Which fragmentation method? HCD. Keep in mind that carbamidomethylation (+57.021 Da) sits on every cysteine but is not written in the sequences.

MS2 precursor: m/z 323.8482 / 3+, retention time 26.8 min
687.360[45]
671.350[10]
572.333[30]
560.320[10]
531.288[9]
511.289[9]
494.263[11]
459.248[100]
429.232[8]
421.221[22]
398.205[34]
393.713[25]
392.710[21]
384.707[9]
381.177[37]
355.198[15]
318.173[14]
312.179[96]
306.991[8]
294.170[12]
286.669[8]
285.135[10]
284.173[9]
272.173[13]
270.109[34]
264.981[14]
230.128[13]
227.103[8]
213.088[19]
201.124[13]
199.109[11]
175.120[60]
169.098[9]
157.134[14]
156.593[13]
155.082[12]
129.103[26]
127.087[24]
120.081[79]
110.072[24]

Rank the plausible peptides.
  KGPDIFHR [99%]

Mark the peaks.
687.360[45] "y5"
671.350[10] "unassigned"
572.333[30] "y4"
560.320[10] "unassigned"
531.288[9] "unassigned"
511.289[9] "b5"
494.263[11] "b5-NH3"
459.248[100] "y3"
429.232[8] "unassigned"
421.221[22] "y7^2"
398.205[34] "b4"
393.713[25] "unassigned"
392.710[21] "y6^2"
384.707[9] "unassigned"
381.177[37] "b4-NH3"
355.198[15] "unassigned"
318.173[14] "precursor-NH3^3"
312.179[96] "y2"
306.991[8] "unassigned"
294.170[12] "y2-H2O"
286.669[8] "y4^2"
285.135[10] "internal-FH"
284.173[9] "unassigned"
272.173[13] "unassigned"
270.109[34] "internal-GPD"
264.981[14] "unassigned"
230.128[13] "y3^2"
227.103[8] "unassigned"
213.088[19] "internal-PD"
201.124[13] "unassigned"
199.109[11] "unassigned"
175.120[60] "y1"
169.098[9] "b2-NH3"
157.134[14] "unassigned"
156.593[13] "y2^2"
155.082[12] "internal-GP"
129.103[26] "unassigned"
127.087[24] "internal-GP-CO"
120.081[79] "imm(F)"
110.072[24] "imm(H)"

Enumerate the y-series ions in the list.
y1, y2, y3, y4, y5, y6 and y7.

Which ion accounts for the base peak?
m/z 459.248 is labelled y3, which refers to the last 3 residues (FHR), charge 1+.